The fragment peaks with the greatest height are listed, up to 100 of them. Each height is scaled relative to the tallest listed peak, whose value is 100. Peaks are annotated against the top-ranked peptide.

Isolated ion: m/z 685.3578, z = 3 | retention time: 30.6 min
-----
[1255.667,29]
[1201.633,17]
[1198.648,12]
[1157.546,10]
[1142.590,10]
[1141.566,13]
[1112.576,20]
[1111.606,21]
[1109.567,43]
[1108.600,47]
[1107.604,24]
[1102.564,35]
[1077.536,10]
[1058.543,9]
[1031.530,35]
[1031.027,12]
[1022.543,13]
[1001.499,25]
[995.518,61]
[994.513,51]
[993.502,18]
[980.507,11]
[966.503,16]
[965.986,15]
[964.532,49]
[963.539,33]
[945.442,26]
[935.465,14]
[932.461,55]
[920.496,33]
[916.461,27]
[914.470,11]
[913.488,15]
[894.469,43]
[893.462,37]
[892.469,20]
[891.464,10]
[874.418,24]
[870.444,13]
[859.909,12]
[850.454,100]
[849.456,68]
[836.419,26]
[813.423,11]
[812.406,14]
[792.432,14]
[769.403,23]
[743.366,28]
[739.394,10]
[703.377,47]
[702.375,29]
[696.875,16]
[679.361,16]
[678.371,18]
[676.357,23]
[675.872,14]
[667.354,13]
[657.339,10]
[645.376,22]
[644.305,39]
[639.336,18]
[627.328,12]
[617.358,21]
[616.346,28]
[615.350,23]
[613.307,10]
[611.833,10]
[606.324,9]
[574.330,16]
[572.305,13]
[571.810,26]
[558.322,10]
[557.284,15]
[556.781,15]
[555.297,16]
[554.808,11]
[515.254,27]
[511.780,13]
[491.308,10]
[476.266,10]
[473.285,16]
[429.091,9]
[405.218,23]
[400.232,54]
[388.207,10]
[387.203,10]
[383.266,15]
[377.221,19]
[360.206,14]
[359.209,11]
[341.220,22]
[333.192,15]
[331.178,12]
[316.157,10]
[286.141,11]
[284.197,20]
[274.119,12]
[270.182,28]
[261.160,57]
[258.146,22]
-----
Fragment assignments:
  400.232 y4
  515.254 y5
  644.305 y6
  743.366 y7
  874.418 y8
  945.442 y9
  1141.566 y11
  836.419 y17(2+)
  284.197 b3
  383.266 b4
  913.488 b10
  679.361 prec-H2O(3+)
ID: LVAVVTGDASPVAMVEDPAGR
Match confidence: probable
Elemental formula: C88H148N24O30S
Calculated monoisotopic mass: 2053.0514 Da
Error: +0.1 ppm
Matched intensity: 14%
Backbone bonds with an ion: 9 of 20
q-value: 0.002
Stretches of unproven order: L1-A3, V5-S10, P11-V12, P18-R21

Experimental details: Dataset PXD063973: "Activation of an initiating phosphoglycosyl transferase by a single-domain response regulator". Sample source (organism): Myxococcus xanthus DK 1622. The sample: strain: DK1622 background; material: cells. Digestion was done with trypsin. These are HCD spectra acquired on Orbitrap Exploris 480.